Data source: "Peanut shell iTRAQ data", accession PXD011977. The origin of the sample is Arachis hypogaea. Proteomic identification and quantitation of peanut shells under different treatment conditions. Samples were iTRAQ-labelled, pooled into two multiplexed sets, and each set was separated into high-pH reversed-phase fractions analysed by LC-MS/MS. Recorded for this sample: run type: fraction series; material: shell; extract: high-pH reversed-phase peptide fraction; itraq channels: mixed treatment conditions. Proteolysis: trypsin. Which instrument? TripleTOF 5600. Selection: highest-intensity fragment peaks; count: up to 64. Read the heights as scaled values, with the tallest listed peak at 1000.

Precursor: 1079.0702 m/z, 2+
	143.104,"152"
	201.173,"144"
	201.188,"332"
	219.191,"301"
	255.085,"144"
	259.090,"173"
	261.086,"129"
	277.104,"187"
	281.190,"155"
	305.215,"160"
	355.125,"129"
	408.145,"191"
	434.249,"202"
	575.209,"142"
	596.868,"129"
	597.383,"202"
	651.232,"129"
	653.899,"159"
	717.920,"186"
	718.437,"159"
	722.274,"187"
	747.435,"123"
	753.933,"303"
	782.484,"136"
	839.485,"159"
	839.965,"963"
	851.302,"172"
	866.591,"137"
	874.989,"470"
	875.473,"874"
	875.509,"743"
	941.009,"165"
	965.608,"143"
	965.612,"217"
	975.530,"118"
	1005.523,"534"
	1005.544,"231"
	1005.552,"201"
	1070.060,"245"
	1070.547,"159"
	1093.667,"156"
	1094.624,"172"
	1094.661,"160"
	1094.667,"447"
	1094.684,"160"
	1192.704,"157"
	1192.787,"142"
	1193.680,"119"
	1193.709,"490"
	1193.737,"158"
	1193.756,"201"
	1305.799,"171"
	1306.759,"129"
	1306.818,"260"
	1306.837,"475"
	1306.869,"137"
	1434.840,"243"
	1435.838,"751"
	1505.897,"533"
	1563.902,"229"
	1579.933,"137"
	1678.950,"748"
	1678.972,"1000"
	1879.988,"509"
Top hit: (+304.21)-EK(+304.21)VEVIEAGDAMEE
Assignment confidence: near certain, 99%
Could also be: none
Error: +5.8 ppm; Explained intensity: 39%; Observed mass: 2156.126 Da
Fragment ions: 259.090 y2-H2O, 277.104 y2, 305.215 cleaved tag, 408.145 y3, 434.249 b1, 651.232 y6, 718.437 b7^2, 722.274 y7, 839.965 b10^2, 851.302 y8, 875.509 b11^2, 941.009 b12^2, 965.612 b3, 1005.544 b13^2, 1070.060 precursor-H2O^2, 1070.547 precursor-NH3^2, 1094.667 b4, 1193.737 b5, 1306.818 b6, 1435.838 b7, 1563.902 b9, 1678.950 b10